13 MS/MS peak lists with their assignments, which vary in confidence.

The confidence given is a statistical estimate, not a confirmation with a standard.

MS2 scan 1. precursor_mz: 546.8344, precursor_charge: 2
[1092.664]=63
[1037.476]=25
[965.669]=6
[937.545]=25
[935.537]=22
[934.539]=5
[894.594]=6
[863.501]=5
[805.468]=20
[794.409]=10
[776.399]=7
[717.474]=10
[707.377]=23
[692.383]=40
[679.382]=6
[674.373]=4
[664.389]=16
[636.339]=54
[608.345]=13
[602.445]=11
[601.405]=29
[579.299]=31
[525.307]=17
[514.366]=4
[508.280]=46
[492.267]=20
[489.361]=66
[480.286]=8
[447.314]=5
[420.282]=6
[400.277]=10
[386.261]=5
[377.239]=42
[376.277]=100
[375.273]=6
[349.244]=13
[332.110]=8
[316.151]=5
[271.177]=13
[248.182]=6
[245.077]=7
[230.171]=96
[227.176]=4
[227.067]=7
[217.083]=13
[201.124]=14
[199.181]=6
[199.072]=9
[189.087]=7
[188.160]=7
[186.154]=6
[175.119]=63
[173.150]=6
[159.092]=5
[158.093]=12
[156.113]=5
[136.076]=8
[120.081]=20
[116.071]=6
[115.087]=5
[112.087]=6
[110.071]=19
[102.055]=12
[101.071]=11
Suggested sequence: (tmt)-FDSLLLR
How sure: 80%
Neutral mass: 1091.654 Da
Fragment ions: imm(R-17) (112.09), imm(F) (120.08), y1-17 (158.09), y1 (175.12), cleaved tag (230.17), y2-17 (271.18), internal-DSL (316.15), a1 (349.24), b1 (377.24), b2 (492.27), b3 (579.30), y5 (601.41), a4 (664.39), b4-18 (674.37), b4 (692.38), b5 (805.47), parent (1092.66)

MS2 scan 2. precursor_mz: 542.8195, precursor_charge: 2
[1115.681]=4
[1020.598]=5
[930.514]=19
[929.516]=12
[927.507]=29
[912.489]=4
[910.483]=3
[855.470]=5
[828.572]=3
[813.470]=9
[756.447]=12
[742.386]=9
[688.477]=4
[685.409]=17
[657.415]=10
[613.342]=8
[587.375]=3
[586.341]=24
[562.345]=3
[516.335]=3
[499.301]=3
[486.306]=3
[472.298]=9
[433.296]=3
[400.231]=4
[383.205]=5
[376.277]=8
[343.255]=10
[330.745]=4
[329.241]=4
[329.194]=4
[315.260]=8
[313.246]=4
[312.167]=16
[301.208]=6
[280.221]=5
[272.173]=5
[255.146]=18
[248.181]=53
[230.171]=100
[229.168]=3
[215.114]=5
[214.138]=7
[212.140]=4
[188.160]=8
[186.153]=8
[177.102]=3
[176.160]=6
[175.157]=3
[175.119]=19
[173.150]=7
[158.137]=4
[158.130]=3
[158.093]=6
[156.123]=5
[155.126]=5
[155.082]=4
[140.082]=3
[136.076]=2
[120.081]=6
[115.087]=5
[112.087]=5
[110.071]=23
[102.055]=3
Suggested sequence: (tmt)-LENVAGPR
How sure: 95%
Explained intensity: 50%
Neutral mass: 1083.624 Da
Fragment ions: imm(E) (102.06), imm(R-17) (112.09), y1-17 (158.09), y1 (175.12), cleaved tag (230.17), y2-17 (255.15), y2 (272.17), y3-17 (312.17), a1 (315.26), y3 (329.19), b1 (343.26), y4-17 (383.21), y4 (400.23), b2 (472.30), y5 (499.30), b3 (586.34), y6 (613.34), a4 (657.42), b4 (685.41), y7 (742.39), b5 (756.45), b6 (813.47)

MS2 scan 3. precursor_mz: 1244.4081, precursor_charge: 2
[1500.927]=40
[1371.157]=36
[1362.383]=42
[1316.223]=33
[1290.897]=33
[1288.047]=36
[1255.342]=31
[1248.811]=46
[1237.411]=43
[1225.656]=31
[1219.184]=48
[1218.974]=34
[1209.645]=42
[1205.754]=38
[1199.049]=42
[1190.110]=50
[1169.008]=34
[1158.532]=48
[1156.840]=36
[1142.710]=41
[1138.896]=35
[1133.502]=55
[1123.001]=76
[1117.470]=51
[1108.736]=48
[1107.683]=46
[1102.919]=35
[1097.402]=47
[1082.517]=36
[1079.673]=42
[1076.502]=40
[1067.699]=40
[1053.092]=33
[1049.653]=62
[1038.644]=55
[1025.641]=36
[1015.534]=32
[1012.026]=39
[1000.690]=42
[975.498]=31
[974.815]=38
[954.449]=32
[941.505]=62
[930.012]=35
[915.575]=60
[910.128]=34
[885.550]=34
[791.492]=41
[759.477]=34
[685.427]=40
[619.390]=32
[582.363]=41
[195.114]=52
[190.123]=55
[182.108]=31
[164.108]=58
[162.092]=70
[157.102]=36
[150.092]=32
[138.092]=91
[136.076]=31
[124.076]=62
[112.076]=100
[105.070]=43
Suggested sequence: not identified
Neutral mass: 2486.802 Da

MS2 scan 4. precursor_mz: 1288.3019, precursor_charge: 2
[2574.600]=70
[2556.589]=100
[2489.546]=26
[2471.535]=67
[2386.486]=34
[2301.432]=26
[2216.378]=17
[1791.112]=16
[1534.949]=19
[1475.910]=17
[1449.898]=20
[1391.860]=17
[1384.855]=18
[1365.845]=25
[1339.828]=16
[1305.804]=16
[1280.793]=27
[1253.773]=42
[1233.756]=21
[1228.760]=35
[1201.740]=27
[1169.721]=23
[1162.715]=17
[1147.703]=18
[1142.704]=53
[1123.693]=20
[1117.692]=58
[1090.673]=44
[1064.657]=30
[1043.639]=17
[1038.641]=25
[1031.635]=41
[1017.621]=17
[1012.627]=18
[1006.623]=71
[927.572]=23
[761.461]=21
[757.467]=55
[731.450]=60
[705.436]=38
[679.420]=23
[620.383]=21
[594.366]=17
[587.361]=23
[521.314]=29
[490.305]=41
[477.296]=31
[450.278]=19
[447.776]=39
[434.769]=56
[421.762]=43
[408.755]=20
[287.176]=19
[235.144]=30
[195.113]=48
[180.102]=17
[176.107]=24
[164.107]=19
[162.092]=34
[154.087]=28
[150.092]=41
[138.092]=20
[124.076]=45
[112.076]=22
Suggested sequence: unidentified
Neutral mass: 2574.589 Da

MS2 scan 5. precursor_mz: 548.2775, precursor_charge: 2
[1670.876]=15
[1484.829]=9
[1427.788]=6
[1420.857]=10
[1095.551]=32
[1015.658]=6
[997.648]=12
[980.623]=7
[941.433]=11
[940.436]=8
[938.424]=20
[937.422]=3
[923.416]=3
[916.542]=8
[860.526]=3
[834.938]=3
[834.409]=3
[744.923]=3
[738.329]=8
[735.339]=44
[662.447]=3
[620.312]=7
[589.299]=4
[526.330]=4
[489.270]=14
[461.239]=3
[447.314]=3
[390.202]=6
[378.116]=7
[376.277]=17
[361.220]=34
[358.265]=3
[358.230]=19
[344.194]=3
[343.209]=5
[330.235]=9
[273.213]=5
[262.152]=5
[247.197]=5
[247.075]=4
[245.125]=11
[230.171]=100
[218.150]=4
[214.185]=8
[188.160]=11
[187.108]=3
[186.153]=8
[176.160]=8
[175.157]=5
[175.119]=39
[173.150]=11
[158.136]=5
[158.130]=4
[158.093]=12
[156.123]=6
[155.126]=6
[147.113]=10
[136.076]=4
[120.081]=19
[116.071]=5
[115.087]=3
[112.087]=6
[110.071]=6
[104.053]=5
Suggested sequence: (tmt)-QMMDVSR
How sure: 85%
Explained intensity: 54%
Neutral mass: 1094.540 Da
Fragment ions: imm(M) (104.05), imm(R-17) (112.09), y1-17 (158.09), y1 (175.12), cleaved tag (230.17), y2-17 (245.13), y2 (262.15), a1 (330.24), y3-18 (343.21), y3-17 (344.19), b1 (358.23), y3 (361.22), internal-MMD (378.12), b2 (489.27), b3 (620.31), b4 (735.34), y6 (738.33), b5 (834.41), parent (1095.55)

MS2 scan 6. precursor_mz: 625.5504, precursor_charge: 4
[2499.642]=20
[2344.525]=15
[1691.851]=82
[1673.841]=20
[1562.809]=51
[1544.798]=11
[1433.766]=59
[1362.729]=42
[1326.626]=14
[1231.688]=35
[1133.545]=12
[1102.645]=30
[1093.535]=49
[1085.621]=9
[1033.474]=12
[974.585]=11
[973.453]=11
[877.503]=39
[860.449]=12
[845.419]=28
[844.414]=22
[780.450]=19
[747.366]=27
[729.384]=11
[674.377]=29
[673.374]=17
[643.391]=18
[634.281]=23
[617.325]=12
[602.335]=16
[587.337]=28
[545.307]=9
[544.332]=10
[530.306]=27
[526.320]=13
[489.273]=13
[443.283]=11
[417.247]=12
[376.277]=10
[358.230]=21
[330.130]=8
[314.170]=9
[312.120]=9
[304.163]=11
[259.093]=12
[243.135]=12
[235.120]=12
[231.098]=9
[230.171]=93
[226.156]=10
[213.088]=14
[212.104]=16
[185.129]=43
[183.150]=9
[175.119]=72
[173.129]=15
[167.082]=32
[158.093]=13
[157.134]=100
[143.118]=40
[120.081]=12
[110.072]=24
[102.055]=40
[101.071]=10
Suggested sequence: unassigned
Neutral mass: 2498.172 Da

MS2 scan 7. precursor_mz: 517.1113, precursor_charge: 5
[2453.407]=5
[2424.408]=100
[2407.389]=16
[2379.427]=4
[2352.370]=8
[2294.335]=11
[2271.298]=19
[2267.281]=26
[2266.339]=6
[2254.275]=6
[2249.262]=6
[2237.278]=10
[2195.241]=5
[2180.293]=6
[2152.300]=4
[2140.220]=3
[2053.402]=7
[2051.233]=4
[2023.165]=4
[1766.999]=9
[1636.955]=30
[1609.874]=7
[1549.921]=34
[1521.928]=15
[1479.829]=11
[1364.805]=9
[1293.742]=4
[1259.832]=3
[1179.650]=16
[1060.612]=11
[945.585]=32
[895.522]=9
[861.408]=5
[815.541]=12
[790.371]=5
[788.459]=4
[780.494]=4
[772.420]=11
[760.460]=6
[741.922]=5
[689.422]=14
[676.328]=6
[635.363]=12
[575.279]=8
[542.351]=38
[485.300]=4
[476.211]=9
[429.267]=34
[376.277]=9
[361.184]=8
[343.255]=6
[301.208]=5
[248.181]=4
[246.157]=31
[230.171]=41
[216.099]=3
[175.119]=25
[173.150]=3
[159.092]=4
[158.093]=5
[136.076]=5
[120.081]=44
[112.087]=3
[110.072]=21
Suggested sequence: no reliable match
Neutral mass: 2580.520 Da

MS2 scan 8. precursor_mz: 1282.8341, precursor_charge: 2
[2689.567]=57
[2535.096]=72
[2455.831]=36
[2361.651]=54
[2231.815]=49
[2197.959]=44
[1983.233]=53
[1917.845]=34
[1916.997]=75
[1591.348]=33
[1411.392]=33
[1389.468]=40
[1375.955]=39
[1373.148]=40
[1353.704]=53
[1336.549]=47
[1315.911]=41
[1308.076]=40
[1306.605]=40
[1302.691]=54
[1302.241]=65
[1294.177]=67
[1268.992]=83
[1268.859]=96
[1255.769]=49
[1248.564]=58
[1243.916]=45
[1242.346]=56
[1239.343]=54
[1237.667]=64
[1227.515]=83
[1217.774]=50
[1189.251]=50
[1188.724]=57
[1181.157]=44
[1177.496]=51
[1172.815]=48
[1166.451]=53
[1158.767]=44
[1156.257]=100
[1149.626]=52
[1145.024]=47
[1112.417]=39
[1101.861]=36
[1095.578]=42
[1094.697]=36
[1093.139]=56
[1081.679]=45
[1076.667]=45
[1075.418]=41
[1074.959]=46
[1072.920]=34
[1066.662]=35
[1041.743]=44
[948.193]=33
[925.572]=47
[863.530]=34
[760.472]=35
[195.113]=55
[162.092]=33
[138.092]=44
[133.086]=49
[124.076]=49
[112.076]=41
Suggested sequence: no peptide assigned
Neutral mass: 2563.654 Da

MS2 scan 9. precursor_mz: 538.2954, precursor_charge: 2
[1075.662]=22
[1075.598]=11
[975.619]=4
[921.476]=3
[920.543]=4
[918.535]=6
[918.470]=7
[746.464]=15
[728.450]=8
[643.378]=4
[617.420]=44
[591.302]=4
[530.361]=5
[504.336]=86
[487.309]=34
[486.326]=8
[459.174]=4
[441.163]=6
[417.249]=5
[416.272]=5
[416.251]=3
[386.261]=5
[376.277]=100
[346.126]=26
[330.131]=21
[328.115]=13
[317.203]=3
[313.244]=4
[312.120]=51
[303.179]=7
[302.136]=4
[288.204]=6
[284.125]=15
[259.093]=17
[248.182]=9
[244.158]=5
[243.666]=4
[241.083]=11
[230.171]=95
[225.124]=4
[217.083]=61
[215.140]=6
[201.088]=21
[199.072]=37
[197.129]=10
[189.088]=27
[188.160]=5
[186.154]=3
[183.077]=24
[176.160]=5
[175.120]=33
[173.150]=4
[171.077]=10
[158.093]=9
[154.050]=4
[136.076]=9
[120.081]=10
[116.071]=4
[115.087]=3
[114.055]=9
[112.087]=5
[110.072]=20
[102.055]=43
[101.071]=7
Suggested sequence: (ac)-ASEELQK(tmt)
How sure: 90%
Explained intensity: 73%
Neutral mass: 1074.576 Da
Fragment ions: imm(Q) (101.07), imm(E) (102.06), b1 (114.06), b2-18 (183.08), internal-SE-28 (189.09), internal-SE-18 (199.07), b2 (201.09), internal-SE (217.08), cleaved tag (230.17), internal-EE-18 (241.08), internal-EE (259.09), a3 (302.14), b3-18 (312.12), internal-SEE-18 (328.12), b3 (330.13), internal-SEE (346.13), y1 (376.28), b4-18 (441.16), b4 (459.17), y2-18 (486.33), y2-17 (487.31), y2 (504.34), y3 (617.42), y4-18 (728.45), y4 (746.46)

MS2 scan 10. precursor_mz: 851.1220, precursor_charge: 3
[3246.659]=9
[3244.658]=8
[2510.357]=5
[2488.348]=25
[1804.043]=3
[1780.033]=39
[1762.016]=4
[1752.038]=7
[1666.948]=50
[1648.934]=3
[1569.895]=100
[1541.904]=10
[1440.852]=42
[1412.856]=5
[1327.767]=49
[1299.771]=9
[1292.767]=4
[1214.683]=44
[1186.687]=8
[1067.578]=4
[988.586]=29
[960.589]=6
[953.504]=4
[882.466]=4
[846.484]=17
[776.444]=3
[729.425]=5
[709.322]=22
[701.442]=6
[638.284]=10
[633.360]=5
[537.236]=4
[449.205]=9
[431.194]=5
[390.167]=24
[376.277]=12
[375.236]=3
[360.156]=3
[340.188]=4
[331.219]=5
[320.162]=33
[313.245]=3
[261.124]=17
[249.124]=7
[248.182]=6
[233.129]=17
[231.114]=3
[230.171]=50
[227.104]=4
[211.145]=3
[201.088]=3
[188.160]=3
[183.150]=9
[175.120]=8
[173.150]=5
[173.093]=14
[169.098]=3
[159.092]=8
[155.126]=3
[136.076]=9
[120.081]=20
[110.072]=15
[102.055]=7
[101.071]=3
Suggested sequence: unknown
Neutral mass: 2550.344 Da

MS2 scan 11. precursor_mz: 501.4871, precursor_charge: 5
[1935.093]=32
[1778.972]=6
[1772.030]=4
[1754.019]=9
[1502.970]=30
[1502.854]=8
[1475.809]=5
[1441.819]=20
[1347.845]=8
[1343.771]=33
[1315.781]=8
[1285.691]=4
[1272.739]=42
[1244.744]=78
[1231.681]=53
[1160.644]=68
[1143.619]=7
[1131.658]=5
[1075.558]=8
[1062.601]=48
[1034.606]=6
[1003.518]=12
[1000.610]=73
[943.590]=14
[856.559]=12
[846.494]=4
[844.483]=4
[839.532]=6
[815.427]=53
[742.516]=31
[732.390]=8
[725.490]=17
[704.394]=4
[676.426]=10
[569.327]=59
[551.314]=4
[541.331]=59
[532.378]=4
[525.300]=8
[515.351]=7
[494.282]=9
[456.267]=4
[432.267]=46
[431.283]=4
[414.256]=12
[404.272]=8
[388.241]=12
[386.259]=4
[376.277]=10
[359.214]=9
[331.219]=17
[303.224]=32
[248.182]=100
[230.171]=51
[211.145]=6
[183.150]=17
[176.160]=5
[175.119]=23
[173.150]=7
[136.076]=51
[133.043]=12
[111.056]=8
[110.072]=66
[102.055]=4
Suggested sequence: unassigned
Neutral mass: 2502.399 Da

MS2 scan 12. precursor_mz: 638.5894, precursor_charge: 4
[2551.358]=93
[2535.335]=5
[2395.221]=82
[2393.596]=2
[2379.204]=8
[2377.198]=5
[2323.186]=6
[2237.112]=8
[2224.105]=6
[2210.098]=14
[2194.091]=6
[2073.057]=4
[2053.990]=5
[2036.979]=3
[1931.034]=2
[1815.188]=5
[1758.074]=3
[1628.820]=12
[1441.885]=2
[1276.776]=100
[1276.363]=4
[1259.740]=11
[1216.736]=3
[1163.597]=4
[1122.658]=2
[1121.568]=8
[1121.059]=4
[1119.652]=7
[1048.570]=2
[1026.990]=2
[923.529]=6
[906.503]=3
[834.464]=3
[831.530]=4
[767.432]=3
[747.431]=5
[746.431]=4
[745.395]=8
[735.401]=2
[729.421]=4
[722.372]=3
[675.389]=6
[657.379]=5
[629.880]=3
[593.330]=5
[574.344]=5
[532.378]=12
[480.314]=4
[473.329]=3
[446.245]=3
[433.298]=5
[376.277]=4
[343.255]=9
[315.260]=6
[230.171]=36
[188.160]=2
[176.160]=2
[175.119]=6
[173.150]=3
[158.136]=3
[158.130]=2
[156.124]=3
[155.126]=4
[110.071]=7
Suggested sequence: (tmt)-IHTGERPYEC(cam)K(tmt)EC(cam)GK(tmt)
How sure: 60%
Alternatives: (tmt)-IHTGERPYK(tmt)C(cam)EEC(cam)GK(tmt), probability 30%
The fragments do not clearly separate these candidates.
Neutral mass: 2550.328 Da
Fragment ions (best match): imm(H) (110.07), cleaved tag (230.17), a1 (315.26), b1 (343.26), y1 (376.28), y2 (433.30), b2 (480.31), y3 (593.33), y4 (722.37), b5 (767.43), b6-17 (906.50), b6 (923.53), y9 (1628.82), parent (2551.36)

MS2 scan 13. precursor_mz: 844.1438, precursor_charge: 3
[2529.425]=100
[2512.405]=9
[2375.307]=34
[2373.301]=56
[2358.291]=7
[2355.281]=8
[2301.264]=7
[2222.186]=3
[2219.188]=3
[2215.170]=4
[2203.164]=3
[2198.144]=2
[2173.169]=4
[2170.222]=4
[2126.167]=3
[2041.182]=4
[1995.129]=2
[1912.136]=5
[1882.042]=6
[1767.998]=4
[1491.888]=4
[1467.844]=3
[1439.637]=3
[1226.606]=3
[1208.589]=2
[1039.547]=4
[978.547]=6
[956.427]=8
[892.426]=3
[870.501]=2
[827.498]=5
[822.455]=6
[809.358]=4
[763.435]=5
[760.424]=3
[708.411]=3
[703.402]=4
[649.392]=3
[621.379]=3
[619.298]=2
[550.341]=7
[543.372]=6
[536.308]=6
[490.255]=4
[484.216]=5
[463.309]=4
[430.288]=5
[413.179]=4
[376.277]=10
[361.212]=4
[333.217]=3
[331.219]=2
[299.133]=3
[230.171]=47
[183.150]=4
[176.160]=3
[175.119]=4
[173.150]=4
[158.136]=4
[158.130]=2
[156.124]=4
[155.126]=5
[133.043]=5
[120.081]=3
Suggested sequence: (tmt)-MEESK(tmt)AK(tmt)FENLC(cam)K(tmt)
How sure: 99%
Explained intensity: 26%
Neutral mass: 2529.410 Da
Fragment ions: imm(F) (120.08), imm(C(cam)) (133.04), cleaved tag (230.17), a1 (333.22), b1 (361.21), y1 (376.28), b2 (490.26), y2 (536.31), b3 (619.30), y3 (649.39), y4 (763.44), y6 (1039.55), y8 (1467.84), b7 (1491.89), b9 (1768.00), b10 (1882.04), y10 (1912.14), b11 (1995.13), y11 (2041.18), y12 (2170.22)

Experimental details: The sample was sourced from Homo sapiens. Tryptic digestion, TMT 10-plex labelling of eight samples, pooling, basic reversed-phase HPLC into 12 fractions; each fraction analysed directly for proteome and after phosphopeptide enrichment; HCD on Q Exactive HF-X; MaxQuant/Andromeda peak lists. Protease for the digest: trypsin. Spectra from Q Exactive HF-X. Peaks come from MaxQuant's processed lists, in which most multiply charged fragments are given as 1+.